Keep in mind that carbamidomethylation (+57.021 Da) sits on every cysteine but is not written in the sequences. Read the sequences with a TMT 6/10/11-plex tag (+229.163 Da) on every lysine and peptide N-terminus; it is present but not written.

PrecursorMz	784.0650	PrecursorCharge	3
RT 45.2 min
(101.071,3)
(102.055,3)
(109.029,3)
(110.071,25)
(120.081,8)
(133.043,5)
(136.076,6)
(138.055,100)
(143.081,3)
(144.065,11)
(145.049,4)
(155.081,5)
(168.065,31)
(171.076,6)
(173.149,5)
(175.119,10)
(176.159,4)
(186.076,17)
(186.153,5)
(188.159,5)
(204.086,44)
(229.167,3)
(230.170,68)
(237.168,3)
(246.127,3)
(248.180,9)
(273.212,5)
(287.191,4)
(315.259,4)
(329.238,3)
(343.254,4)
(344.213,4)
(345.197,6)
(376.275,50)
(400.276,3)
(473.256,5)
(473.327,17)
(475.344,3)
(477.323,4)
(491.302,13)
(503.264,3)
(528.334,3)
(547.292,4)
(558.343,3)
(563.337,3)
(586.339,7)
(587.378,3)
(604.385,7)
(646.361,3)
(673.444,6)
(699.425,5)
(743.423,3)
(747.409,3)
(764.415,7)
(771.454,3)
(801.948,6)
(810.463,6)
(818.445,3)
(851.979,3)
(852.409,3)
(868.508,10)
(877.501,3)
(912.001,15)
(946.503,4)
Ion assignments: y1+ (376.275), y2+ (491.302), y3+ (604.385), y4+ (764.415), y5+ (877.501), b1+ (344.213), b5+ (743.423), HexNAc fragment (138.055), HexNAc fragment (144.065), HexNAc-2H2O (168.065), HexNAc-H2O (186.076), HexNAc (204.086), Y0++ (810.463), Y1++ (912.001), imm. Q (101.071), imm. C(cam) (133.043), whole tag (230.170)
Suggested sequence: N(HexNAc2Hex2)VTAQICIDK
ID confidence: 90%
Mods: an N-glycan of composition HexNAc2Hex2 on N1
Molecular formula: C92[13C]8H170N18[15N]2O41S
Theoretical neutral mass: 2349.1762 Da
Error: -1.3 ppm
Bonds covered: 6 of 9
From protein: Collagen alpha-1(VI) chain (COL6A1, P12109)
Position in protein: 804-813
Precursor neutral mass: 2349.173 Da
Order not shown by the fragments: V2-Q5

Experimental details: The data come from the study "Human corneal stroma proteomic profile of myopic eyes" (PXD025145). Species: Homo sapiens. Sample details: run type: fraction series; material: corneal stroma tissue (surgical lenticule); clinical group: myopia; tmt channels: low myopia (3 pools) and high myopia (3 pools); fraction: fraction 8. The proteins were cleaved with trypsin. Fragmentation: HCD; instrument: Q Exactive.